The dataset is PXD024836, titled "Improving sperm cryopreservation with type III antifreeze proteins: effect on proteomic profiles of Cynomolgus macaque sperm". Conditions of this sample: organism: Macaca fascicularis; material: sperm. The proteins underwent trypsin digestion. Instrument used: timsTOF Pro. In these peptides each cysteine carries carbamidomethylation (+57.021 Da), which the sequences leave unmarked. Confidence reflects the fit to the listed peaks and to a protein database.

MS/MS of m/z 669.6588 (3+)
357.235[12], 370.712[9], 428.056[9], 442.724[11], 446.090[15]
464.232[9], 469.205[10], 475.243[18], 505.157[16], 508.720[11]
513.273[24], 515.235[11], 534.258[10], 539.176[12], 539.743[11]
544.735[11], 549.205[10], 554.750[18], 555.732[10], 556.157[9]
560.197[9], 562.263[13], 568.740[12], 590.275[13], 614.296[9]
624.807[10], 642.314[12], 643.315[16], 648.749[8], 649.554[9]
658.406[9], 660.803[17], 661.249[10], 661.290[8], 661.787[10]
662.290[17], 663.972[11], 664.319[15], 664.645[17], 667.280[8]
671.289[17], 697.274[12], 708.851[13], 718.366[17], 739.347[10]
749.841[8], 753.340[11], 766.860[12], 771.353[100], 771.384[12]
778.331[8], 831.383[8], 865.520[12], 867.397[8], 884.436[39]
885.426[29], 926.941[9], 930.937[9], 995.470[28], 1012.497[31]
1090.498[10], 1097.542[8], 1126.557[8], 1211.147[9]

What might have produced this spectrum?
RNLEEEIQNYKDEAQK
Confidence: very high, 99%

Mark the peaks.
442.724 [b7++] | 475.243 [y4+] | 513.273 [b4+] | 562.263 [y9++] | 590.275 [y5+] | 642.314 [b5+] | 663.972 [p-NH3+++] | 718.366 [y6+] | 739.347 [y12-NH3++] | 753.340 [b6-H2O+] | 766.860 [b12++] | 771.353 [b6+] | 831.383 [b13++] | 867.397 [b7-NH3+] | 884.436 [b7+] | 930.937 [b15++] | 995.470 [y8+] | 1012.497 [b8+] | 1126.557 [b9+]